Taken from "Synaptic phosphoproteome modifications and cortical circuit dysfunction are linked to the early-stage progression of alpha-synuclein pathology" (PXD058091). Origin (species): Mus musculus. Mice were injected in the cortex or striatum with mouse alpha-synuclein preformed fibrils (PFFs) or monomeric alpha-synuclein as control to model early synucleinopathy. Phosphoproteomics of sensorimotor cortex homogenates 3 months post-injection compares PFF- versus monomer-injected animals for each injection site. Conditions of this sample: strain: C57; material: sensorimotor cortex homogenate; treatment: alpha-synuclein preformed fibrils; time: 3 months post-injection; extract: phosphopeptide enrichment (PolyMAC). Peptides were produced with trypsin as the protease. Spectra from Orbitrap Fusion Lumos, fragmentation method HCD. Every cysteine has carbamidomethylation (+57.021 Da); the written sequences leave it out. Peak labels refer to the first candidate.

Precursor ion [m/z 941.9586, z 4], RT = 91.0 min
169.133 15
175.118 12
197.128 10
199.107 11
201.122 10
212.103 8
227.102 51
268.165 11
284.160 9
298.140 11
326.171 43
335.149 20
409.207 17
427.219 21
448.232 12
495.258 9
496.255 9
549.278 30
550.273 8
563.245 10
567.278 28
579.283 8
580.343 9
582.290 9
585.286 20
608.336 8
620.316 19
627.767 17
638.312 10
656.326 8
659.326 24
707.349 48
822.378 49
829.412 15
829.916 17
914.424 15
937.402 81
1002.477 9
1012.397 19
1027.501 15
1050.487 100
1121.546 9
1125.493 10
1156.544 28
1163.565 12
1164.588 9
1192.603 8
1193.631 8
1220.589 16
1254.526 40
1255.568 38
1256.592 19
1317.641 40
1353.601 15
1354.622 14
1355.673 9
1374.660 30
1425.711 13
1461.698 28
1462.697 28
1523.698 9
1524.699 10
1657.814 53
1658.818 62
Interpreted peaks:
y1: 175.118
y2: 335.149
y3: 448.232
y4: 549.278
y5: 620.316
y6: 707.349
y7: 822.378
y8: 937.402
y9: 1050.487
y10: 1163.565
y10++: 582.290
y11: 1220.589
y12: 1317.641
y12++: 659.326
y13: 1374.660
y14: 1461.698
y16: 1657.814
y16++: 829.412
y22++: 1121.546
y34++: 1658.818
b11: 1012.397
b12: 1125.493
b13: 1254.526
b14: 1353.601
b16: 1523.698
b6-H3PO4: 495.258
b11-H3PO4: 914.424
b12-H3PO4: 1027.501
b13-H3PO4: 1156.544
b16-H3PO4: 1425.711
PV-CO internal: 169.133
PV internal: 197.128
PE-CO internal: 199.107
VT internal: 201.122
GPG internal: 212.103
PE internal: 227.102
VAP internal: 268.165
PVS internal: 284.160
APE internal: 298.140
PEV internal: 326.171
PEVT internal: 427.219
PEVTSA internal: 585.286
y16++ M+1: 829.916
y14 M+1: 1462.697
b16 M+1: 1524.699
Candidate: LAS[+79.9663]PSGSTSSGLEVVAPEVTSAPVSGPGILDDSATICR [uncertain, 45%]; else LASPS[+79.9663]GSTSSGLEVVAPEVTSAPVSGPGILDDSATICR [outside chance, 15%]; else LASPSGSTS[+79.9663]SGLEVVAPEVTSAPVSGPGILDDSATICR [outside chance, 10%]; else LASPSGSTSS[+79.9663]GLEVVAPEVTSAPVSGPGILDDSATICR [outside chance, 10%]
These differ only in where the modification sits.
Protein's organism: Mus musculus